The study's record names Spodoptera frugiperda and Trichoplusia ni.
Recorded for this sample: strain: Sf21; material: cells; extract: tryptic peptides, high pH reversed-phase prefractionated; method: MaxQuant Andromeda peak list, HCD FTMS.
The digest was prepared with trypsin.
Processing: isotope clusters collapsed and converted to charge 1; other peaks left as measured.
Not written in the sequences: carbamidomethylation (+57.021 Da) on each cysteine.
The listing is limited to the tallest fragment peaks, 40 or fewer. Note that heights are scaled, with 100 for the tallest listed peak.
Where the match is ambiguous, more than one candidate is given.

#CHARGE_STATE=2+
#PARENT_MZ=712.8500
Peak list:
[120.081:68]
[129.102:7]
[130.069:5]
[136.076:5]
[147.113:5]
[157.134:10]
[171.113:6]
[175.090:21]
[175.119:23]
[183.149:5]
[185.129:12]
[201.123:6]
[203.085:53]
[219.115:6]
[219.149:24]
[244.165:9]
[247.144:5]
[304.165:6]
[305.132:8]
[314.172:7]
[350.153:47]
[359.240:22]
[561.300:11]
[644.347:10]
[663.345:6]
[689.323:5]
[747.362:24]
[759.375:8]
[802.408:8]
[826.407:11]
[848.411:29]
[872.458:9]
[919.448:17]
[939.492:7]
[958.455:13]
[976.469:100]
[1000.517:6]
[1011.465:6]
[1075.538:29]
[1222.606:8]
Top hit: MAFVGATGESDALR
P(correct): 90%
Modifications: none; Matched intensity: 79%; Measured neutral mass: 1423.685 Da; Stretches of unproven order: M1-A2, G8-E9, S10-D11, A12-L13
Fragment assignments: 976.469 (y10), 120.081 (imm(F)), 203.085 (b2), 350.153 (b3), 848.411 (y8), 1075.538 (y11), 747.362 (y7), 219.149 (internal FV-28), 175.119 (y1), 359.240 (y3), 175.090 (a2), 919.448 (y9), 958.455 (y10-18), 185.129 (internal AL), 561.300 (y5), 157.134 (internal AL-28), 1222.606 (y12), 304.165 (internal FVG), 219.115 (internal AF), 247.144 (internal FV)